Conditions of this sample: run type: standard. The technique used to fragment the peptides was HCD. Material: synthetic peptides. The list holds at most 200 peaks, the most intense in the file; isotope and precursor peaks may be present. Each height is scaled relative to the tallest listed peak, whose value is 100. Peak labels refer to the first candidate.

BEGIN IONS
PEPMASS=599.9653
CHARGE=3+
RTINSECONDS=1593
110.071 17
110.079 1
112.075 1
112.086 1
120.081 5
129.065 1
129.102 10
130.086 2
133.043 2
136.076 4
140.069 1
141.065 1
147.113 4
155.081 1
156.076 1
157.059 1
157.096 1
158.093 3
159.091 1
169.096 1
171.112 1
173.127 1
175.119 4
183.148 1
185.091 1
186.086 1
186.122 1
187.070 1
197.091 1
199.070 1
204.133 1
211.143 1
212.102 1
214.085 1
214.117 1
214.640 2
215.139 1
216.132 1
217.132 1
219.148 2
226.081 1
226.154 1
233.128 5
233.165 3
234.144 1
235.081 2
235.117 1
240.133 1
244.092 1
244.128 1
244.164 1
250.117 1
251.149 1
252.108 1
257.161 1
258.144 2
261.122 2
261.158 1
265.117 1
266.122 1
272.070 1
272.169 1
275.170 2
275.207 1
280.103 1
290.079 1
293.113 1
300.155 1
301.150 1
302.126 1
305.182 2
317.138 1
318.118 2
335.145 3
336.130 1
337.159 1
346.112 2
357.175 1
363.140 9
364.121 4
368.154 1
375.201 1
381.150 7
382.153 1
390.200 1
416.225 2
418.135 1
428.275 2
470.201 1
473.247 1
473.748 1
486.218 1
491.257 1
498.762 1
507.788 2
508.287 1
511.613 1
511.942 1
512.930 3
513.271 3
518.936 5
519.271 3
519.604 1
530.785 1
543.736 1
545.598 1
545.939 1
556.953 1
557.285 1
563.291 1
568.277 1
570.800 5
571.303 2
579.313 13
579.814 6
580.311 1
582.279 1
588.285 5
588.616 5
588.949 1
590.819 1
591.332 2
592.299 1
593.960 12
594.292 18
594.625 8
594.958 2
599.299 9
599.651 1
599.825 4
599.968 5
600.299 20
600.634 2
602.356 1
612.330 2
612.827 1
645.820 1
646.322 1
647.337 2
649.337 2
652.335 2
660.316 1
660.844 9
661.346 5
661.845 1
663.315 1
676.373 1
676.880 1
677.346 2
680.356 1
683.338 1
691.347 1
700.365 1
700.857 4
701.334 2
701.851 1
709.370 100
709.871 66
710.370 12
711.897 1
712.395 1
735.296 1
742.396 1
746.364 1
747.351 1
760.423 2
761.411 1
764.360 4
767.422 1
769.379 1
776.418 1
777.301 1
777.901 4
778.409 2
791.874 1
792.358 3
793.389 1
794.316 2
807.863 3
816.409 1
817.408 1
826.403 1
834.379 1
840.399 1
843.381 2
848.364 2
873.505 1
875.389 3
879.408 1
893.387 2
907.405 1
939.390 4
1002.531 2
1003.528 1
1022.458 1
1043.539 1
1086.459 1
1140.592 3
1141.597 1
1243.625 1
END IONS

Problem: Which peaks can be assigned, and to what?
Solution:
175.119,y1 +R
416.225,y4 +PSG
563.291,y5 +F
530.785,y9++
579.313,y10++ +P
660.844,y11++ +Y
709.370,y12++ +P
473.247,y12+++
777.901,y13++ +H
518.936,y13+++
556.953,y14+++ +N
244.092,b2 +EN
381.150,b3 +H
158.093,y1-NH3
660.316,y6-NH3
816.409,y7-NH3
1043.539,y9-NH3
1140.592,y10-NH3
570.800,y10-NH3++
652.335,y11-NH3++
700.365,y12-H2O++
700.857,y12-NH3++
769.379,y13-NH3++
826.403,y14-NH3++
226.081,b2-H2O
363.140,b3-H2O
364.121,b3-NH3
593.960,p-H2O+++
594.292,p-NH3+++
599.968,p+++
157.096,internal-PS-CO
185.091,internal-PS
212.102,internal-PN
233.128,internal-PY-CO
235.117,internal-HP
252.108,internal-NH
261.122,internal-PY
742.396,internal-PNIRNF
110.071,Imm-H
112.086,Imm-R-NH3
120.081,Imm-F
136.076,Imm-Y
382.153,b3 isotope
519.271,y13+++ isotope
519.604,y13+++ 2nd isotope
557.285,y14+++ isotope
571.303,y10-NH3++ isotope
579.814,y10++ isotope
580.311,y10++ 2nd isotope
594.625,p-NH3+++ isotope
594.958,p-NH3+++ 2nd isotope
661.346,y11++ isotope
661.845,y11++ 2nd isotope
709.871,y12++ isotope
710.370,y12++ 2nd isotope
778.409,y13++ isotope
817.408,y7-NH3 isotope
1141.597,y10-NH3 isotope

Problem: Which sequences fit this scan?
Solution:
1. ENHPYPNIRNFPSGR	very high, 99%